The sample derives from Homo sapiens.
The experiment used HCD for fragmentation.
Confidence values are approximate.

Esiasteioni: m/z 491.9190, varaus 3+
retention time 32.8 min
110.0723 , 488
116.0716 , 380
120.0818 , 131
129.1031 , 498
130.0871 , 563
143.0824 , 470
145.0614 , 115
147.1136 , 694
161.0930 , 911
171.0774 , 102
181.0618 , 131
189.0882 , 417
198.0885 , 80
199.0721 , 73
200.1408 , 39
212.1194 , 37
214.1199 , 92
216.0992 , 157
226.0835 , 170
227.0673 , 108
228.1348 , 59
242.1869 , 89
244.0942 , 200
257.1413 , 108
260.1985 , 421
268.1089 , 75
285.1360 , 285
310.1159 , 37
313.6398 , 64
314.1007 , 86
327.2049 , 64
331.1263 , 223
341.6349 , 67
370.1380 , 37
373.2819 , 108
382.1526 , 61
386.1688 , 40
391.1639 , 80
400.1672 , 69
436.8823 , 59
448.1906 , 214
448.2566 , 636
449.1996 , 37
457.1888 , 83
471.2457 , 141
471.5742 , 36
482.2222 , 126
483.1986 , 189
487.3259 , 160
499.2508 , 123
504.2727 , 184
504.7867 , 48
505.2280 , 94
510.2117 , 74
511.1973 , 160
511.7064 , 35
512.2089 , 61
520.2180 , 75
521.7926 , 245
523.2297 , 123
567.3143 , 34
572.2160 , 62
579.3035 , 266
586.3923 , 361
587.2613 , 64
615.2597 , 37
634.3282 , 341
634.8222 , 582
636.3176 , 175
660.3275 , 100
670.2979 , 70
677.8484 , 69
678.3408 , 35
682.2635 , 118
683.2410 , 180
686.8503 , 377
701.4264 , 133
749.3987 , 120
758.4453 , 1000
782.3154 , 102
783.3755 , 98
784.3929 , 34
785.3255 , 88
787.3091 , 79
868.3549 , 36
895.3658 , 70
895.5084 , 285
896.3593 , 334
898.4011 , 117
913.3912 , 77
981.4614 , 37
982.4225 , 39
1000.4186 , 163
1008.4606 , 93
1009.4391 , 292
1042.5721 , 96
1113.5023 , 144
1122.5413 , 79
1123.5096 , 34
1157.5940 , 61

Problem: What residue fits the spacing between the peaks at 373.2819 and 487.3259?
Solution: Difference 114.0440, in line with asparagine (N) (residue mass 114.0429).

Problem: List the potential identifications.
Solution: TSQDFHGDVNLLK, very strong

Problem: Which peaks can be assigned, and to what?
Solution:
- 110.07: Imm-H
- 120.08: Imm-F
- 129.10: y1-H2O+
- 130.09: y1-NH3+
- 147.11: y1+
- 161.09: a2+
- 171.08: b2-H2O+
- 189.09: b2+
- 198.09: int. SQ-H2O
- 200.14: int. NL-CO
- 214.12: int. VN
- 216.10: int. SQ
- 228.13: int. NL
- 242.19: y2-H2O+
- 244.09: int. QD
- 257.14: int. FH-CO
- 260.20: y2+
- 285.14: int. FH
- 310.12: int. HGD
- 327.20: int. VNL
- 331.13: int. SQD
- 373.28: y3+
- 386.17: int. GDVN
- 391.16: int. QDF
- 400.17: int. DFH
- 448.26: y8++
- 457.19: int. DFHG
- 487.33: y4+
- 521.79: y9++
- 579.30: y10++
- 586.39: y5+
- 634.33: y11-H2O++
- 634.82: y11-NH3++
- 677.85: y12-H2O++
- 678.34: y12-NH3++
- 686.85: y12++
- 701.43: y6+
- 758.45: y7+
- 895.51: y8+
- 1042.57: y9+
- 1157.59: y10+

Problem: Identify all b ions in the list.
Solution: b2.

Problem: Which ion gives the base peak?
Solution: That peak, m/z 758.4453, is y7+: the last 7 residues (GDVNLLK), charge 1+.

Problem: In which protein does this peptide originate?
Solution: piRNA biogenesis protein EXD1 (EXD1, Q8NHP7), residues 369 to 381.